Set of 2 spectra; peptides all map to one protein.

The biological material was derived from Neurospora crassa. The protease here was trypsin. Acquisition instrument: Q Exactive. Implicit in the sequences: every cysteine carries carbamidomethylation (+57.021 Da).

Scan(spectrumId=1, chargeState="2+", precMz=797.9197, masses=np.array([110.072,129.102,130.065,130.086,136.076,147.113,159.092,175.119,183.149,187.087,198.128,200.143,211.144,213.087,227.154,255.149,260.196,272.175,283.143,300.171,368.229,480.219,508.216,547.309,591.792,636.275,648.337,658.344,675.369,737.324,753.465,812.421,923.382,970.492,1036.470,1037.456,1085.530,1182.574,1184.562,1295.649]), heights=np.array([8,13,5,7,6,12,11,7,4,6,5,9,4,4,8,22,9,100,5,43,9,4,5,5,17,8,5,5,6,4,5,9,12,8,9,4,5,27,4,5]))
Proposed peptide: WILPDSAHQTGEIK
Probability: 99%
Explained peaks: 147.113 = y1 | 260.196 = y2 | 547.309 = y5 | 675.369 = y6 | 812.421 = y7 | 970.492 = y9 | 1085.530 = y10 | 1182.574 = y11 | 591.792 = y11(2+) | 1295.649 = y12 | 648.337 = y12(2+) | 300.171 = b2 | 129.102 = y1-18 | 130.086 = y1-17 | 658.344 = y6-17 | 272.175 = a2 | 183.149 = internal-LP-28 | 211.144 = internal-LP | 213.087 = internal-PD | 508.216 = internal-PDSAH | 636.275 = internal-PDSAHQ | 110.072 = imm H | 159.092 = imm W

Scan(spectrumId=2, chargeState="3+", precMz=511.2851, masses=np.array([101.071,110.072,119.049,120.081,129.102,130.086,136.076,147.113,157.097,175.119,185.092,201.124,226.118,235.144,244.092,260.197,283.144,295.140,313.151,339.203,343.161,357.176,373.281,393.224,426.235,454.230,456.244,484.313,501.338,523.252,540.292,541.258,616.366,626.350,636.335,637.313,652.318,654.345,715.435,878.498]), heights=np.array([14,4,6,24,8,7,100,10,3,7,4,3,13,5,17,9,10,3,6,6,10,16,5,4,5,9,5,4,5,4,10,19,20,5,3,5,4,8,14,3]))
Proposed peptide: SPQIDIYVDQLLK
Probability: 99%
Explained peaks: 147.113 = y1 | 260.197 = y2 | 373.281 = y3 | 501.338 = y4 | 616.366 = y5 | 715.435 = y6 | 878.498 = y7 | 185.092 = b2 | 313.151 = b3 | 426.235 = b4 | 541.258 = b5 | 654.345 = b6 | 129.102 = y1-18 | 130.086 = y1-17 | 484.313 = y4-17 | 295.140 = b3-18 | 523.252 = b5-18 | 636.335 = b6-18 | 637.313 = b6-17 | 157.097 = a2 | 626.350 = a6 | 226.118 = internal-PQ | 244.092 = internal-DQ | 339.203 = internal-PQI | 343.161 = internal-VDQ | 357.176 = internal-QID | 454.230 = internal-PQID | 456.244 = internal-VDQL | 101.071 = imm Q | 136.076 = imm Y

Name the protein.
2-oxoglutarate dehydrogenase, mitochondrial (tca-7, Q7SC30).

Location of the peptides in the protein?
SPQIDIYVDQLLK (700-712), WILPDSAHQTGEIK (1045-1058).

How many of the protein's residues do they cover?
Coverage: 27 of 1194 residues, 2%.